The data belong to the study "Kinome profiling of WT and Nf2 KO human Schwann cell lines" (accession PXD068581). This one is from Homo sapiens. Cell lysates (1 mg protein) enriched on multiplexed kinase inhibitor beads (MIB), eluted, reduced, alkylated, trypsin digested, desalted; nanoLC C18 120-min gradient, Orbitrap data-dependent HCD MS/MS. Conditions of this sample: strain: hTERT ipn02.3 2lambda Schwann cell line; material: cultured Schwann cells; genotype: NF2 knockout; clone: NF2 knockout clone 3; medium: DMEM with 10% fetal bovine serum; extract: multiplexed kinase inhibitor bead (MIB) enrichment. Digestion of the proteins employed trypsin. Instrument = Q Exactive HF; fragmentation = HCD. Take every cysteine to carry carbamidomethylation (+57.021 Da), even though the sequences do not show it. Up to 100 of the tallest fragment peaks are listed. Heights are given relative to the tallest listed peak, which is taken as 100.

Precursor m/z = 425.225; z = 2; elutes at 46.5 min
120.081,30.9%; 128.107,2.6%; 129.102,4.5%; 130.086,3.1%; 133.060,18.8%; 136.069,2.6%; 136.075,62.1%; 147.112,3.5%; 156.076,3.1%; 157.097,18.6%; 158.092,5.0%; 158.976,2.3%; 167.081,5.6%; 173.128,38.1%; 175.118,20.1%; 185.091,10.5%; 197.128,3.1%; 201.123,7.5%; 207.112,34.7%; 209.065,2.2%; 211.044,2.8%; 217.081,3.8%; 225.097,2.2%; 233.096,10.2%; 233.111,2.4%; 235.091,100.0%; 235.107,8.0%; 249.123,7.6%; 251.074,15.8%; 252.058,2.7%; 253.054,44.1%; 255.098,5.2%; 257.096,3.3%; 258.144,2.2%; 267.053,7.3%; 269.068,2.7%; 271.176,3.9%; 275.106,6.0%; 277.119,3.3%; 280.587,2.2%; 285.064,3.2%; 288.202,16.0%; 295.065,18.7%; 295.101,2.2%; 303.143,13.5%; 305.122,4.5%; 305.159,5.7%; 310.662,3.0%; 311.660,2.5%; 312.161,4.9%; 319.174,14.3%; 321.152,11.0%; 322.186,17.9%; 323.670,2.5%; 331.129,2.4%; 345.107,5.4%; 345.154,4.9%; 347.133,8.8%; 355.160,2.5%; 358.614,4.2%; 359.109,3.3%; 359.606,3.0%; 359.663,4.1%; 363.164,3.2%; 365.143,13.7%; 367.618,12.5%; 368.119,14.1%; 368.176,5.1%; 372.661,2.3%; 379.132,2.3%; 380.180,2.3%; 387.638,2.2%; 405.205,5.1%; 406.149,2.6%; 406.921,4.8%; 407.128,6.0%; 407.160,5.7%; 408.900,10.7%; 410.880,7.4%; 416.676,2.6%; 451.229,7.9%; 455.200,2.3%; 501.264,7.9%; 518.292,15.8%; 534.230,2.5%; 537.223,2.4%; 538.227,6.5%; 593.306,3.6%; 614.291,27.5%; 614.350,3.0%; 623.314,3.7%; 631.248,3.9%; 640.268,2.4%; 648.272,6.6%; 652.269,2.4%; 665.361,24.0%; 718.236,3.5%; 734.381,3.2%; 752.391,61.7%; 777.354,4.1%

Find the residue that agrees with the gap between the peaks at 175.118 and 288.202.
The two peaks differ by 113.084; this matches leucine or isoleucine (L/I), residue mass 113.084.

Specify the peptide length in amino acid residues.
Length: 7 residues.

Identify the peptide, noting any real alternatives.
PSFTELR (almost certain, 98%)

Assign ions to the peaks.
  120.081 F immonium
  157.097 a2
  158.092 y1-NH3
  167.081 b2-H2O
  175.118 y1
  185.091 b2
  271.176 y2-NH3
  288.202 y2
  501.264 y4-NH3
  518.292 y4
  665.361 y5
  734.381 y6-H2O
  752.391 y6

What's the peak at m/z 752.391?
The identity of the m/z 752.391 peak is y6: the last 6 residues (SFTELR), charge 1+.

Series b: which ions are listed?
b2.